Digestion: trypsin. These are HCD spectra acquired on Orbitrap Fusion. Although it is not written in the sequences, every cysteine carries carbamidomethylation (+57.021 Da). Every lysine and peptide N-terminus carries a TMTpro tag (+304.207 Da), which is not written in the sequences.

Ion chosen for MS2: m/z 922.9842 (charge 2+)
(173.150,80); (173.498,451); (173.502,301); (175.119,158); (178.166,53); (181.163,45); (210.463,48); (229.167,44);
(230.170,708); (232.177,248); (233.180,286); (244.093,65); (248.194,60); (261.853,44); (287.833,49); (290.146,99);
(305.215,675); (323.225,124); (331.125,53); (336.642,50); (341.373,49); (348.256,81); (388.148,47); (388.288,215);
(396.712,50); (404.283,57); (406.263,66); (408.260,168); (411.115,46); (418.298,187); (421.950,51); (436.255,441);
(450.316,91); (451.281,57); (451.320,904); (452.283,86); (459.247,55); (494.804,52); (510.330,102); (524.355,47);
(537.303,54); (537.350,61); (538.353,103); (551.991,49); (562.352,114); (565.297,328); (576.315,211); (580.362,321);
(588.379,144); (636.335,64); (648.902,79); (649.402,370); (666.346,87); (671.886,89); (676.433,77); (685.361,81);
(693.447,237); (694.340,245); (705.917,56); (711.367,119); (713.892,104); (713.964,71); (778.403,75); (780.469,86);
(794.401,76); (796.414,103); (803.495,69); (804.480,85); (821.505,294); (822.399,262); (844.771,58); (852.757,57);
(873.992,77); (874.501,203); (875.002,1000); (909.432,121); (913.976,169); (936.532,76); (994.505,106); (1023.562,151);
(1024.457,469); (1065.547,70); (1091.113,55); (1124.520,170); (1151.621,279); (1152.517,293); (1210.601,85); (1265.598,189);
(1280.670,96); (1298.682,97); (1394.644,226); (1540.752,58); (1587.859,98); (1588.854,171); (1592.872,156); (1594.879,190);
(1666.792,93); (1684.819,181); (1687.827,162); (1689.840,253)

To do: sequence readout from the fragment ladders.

The precursor, m/z 922.9842 with charge state 2+, has neutral mass 1843.954 Da.

Start at 19.018 (water plus a proton) and follow the y series from the C-terminus:
y1 451.320: +432.302 = K(+304.21)
y2 580.362: +129.042 = E
y3 693.447: +113.085 = L/I
y4 821.505: +128.058 = Q
y5 936.532: +115.027 = D
y6 1023.562: +87.030 = S
y7 1151.621: +128.059 = Q
y8 1280.670: +129.049 = E
MH+ - last y ion: 564.29 = perhaps E + M, after taking off the terminal +304.21 (order unknown)

Take a proton (1.007) as the start and read the b series from the N-terminus:
b1 436.255: +435.248 = M with the terminal +304.21
b2 565.297: +129.042 = E
b3 694.340: +129.043 = E
b4 822.399: +128.059 = Q
b5 909.432: +87.033 = S
b6 1024.457: +115.025 = D
b7 1152.517: +128.060 = Q
b8 1265.598: +113.081 = L/I
b9 1394.644: +129.046 = E
Going from the last b ion to the whole peptide (MH+ minus water): 432.31 = K(+304.21)

The peptide that matches is MEEQSDQLEK, with a calculated mass of 1843.948 Da. Telling L from I takes more than these masses.

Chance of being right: 0.99
Peak annotations: 305.215 = tag ion, 331.125 = internal QSD, 408.260 = a(1), 436.255 = b(1), 451.320 = y(1), 537.303 = a(2), 562.352 = y(2)-18, 565.297 = b(2), 576.315 = y(7)^2+, 580.362 = y(2), 666.346 = a(3), 693.447 = y(3), 694.340 = b(3), 794.401 = a(4), 803.495 = y(4)-18, 804.480 = y(4)-17, 821.505 = y(4), 822.399 = b(4), 909.432 = b(5), 913.976 = precursor-18^2+, 936.532 = y(5), 1023.562 = y(6), 1024.457 = b(6), 1124.520 = a(7), 1151.621 = y(7), 1152.517 = b(7), 1265.598 = b(8), 1280.670 = y(8), 1394.644 = b(9)